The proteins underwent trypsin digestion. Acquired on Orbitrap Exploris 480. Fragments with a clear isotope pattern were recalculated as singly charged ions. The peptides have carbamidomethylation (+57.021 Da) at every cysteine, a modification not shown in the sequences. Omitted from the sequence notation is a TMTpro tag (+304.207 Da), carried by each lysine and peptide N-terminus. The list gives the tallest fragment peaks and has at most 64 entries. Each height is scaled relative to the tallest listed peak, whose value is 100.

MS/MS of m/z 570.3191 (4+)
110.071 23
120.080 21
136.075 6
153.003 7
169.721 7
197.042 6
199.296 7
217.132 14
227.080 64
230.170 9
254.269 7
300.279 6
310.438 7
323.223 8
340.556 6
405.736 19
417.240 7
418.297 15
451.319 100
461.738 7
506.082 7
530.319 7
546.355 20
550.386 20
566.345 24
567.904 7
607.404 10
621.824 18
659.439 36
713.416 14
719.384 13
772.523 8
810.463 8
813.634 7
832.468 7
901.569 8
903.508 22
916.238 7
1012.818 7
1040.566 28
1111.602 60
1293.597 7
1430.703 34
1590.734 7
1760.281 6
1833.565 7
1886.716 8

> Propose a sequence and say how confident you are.
1. LDADIAHAMMGLNAVK	0.99

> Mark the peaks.
451.319 -> y1; 1111.602 -> b8; 1430.703 -> b11; 1040.566 -> b7; 110.071 -> immonium H; 903.508 -> b6; 550.386 -> y2; 621.824 -> b9++; 418.297 -> b1; 719.384 -> b4; 832.468 -> b5

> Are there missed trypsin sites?
It has none.

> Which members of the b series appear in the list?
b1, b4, b5, b6, b7, b8, b9 and b11.

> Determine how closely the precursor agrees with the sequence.
The calculated m/z is 570.3190, so the error is +0.1 ppm.